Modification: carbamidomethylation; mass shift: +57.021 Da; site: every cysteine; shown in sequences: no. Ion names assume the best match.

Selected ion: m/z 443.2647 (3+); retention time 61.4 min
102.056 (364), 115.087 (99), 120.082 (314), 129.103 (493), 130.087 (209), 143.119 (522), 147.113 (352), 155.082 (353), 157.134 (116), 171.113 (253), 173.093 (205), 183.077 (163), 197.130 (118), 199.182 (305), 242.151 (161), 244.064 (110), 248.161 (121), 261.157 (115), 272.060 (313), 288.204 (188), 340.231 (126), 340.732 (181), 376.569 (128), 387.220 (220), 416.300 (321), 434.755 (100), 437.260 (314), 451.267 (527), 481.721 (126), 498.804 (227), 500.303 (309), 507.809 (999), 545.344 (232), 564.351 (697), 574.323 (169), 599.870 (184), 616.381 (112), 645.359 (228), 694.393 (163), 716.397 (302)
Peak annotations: y1 at 147.113 | y3 at 416.300 | y4 at 545.344 | y5 at 616.381 | y7(2+) at 451.267 | y8(2+) at 507.809 | y9(2+) at 564.351 | y9(3+) at 376.569 | y10(2+) at 599.870 | y1-H2O at 129.103 | y1-NH3 at 130.087 | y8-H2O(2+) at 498.804 | b2-H2O at 183.077 | b6-H2O at 694.393 | a1 at 102.056 | a2 at 173.093 | parent-H2O(3+) at 437.260
Proposed sequence: EALLREAELRK
How sure: 99%
Also possible: n/a
PTMs: none
Calculated monoisotopic mass: 1326.7619 Da
Precursor error: +7.8 ppm
Explained intensity: 54%
From protein: Guanine nucleotide-binding protein-like 3 (GNL3, Q9BVP2)
Residues: 58-68
Measured neutral mass: 1326.772 Da

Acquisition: Sample origin: Homo sapiens. Recorded for this sample: method: Q Exactive, LC-MS/MS. Enzymatic digestion was performed using trypsin. Ions fragmented via HCD.